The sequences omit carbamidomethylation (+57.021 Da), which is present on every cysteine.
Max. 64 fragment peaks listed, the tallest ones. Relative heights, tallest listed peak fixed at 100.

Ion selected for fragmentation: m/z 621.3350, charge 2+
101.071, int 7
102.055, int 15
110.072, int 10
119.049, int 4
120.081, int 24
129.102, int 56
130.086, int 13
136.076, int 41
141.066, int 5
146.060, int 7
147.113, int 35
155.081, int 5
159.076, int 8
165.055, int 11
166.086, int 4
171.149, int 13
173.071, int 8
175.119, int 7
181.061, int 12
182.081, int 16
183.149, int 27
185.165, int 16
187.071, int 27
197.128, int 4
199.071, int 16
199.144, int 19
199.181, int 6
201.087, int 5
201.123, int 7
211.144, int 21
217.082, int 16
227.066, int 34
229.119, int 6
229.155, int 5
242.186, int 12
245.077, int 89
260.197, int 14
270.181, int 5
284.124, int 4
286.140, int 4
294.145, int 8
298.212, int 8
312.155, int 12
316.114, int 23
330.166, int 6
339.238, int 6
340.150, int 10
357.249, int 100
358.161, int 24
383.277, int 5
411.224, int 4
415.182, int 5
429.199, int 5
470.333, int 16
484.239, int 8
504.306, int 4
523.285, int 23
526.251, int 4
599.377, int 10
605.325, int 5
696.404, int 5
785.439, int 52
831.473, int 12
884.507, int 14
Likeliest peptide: EDLVGEELPLK
Certainty: near certain, 99%
Modified residues: none
Formula: C55H92N12O20
Mass error: +0.3 ppm
Explained intensity: 66%
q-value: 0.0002
Taxon: Synechococcus sp.
Observed mass: 1240.655 Da
Peak annotations: 147.113 is y1, 260.197 is y2, 357.249 is y3, 470.333 is y4, 599.377 is y5, 785.439 is y7, 884.507 is y8, 245.077 is b2, 358.161 is b3, 129.102 is y1-H2O, 130.086 is y1-NH3, 242.186 is y2-H2O, 339.238 is y3-H2O, 227.066 is b2-H2O, 340.150 is b3-H2O, 102.055 is a1, 217.082 is a2, 330.166 is a3, 159.076 is int GE-CO, 183.149 is int LP-CO, 187.071 is int GE, 201.123 is int DL-CO, 211.144 is int LP, 229.119 is int DL, 270.181 is int LVG, 286.140 is int VGE, 316.114 is int GEE, 415.182 is int VGEE, 429.199 is int GEEL

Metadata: The sample is from Synechococcus elongatus PCC 7942 = FACHB-805. Experimental condition: strain: PCC 7942; material: isolated thylakoid membranes; genotype: wild type; medium: BG11; treatment: growth light (40 µmol photons m-2 s-1); time: 14 days. Digestion was done with trypsin. Acquired on Q Exactive.